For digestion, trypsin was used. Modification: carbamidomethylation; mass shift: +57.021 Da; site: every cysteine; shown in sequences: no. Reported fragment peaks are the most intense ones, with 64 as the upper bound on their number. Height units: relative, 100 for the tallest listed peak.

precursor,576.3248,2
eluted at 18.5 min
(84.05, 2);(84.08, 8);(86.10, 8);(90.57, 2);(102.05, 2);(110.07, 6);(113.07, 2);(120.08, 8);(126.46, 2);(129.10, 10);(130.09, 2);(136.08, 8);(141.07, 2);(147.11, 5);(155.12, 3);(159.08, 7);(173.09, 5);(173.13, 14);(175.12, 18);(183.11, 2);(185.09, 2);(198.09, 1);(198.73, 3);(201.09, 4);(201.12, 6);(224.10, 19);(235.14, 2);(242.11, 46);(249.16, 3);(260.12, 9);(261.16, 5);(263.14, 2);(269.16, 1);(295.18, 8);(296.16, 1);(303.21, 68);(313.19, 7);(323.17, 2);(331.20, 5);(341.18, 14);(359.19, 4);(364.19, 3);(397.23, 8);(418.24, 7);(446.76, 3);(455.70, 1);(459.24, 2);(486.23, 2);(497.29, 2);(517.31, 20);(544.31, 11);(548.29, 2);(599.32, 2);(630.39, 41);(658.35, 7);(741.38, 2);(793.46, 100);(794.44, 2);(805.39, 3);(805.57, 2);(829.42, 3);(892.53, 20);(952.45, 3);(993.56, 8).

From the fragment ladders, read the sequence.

For the precursor at m/z 576.3248 in charge state 2+, the neutral mass is 1150.635 Da.

y ladder from the C-terminus, baseline water + proton = 19.018:
y1 175.12: +156.10 = R
y2 303.21: +128.09 = K
y3 418.24: +115.03 = D
y4 517.31: +99.07 = V
y5 630.39: +113.08 = L/I
y6 793.46: +163.07 = Y
y7 892.53: +99.07 = V
y8 993.56: +101.03 = T
From the end of the y ladder to the whole peptide (MH+): 158.08 = perhaps A + S, or G + T (order unknown)

Here is the b series, read from the N-terminus and starting from a proton (1.007):
b2 159.08: +158.07 = perhaps A + S, or G + T (order unknown)
b3 260.12: +101.04 = T
b4 359.19: +99.07 = V

Reading, N- to C-terminus: [158.07]TVYLVDKR (unresolved stretches are given as masses). L stands for leucine or isoleucine, which have the same mass.

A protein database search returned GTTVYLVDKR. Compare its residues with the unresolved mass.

158.07 Da is GT, whose residues add up to 158.069.
Calculated mass 1150.635 Da; observed 1150.635 Da.

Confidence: very strong, 99%
Identified fragments:
84.08 K-17 immonium
86.10 L/I immonium
136.08 Y immonium
141.07 b2-18
159.08 b2
173.13 internal TV-28
175.12 y1
183.11 internal TV-18
201.12 internal TV
235.14 internal VY-28
242.11 b3-18
260.12 b3
263.14 internal VY
303.21 y2
331.20 a4
341.18 b4-18
359.19 b4
364.19 internal TVY
397.23 y6(2+)
418.24 y3
446.76 y7(2+)
497.29 y8(2+)
517.31 y4
630.39 y5
793.46 y6
892.53 y7
993.56 y8
Probable co-eluting peptide: AEFM[Oxidation]NPGGSVK/2 at m/z 576.77, with y1 147.11, b2 201.09, y6 544.31, y7 658.35, y8 805.39, y9 952.45